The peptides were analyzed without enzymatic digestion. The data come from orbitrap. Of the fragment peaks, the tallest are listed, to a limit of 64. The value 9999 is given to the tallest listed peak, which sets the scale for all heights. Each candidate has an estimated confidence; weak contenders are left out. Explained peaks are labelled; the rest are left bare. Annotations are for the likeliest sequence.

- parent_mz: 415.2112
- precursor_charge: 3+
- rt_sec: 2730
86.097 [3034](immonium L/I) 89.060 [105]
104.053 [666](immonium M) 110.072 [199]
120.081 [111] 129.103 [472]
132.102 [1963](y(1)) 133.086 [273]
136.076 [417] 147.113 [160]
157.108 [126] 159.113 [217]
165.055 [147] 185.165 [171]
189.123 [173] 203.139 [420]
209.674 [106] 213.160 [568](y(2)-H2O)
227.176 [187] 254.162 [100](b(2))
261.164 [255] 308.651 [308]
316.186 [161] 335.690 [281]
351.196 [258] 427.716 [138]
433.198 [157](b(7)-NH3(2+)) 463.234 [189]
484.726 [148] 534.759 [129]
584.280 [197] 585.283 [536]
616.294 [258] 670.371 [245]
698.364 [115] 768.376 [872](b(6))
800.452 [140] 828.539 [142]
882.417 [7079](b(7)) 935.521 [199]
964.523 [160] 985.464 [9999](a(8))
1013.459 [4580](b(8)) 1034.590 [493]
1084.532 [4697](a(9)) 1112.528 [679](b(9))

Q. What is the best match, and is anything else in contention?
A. RPQDRDNMVL
Reliability: secure, 99%

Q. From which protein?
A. Anaphase-promoting complex subunit 2 (ANAPC2, Q9UJX6), residues 720 to 729.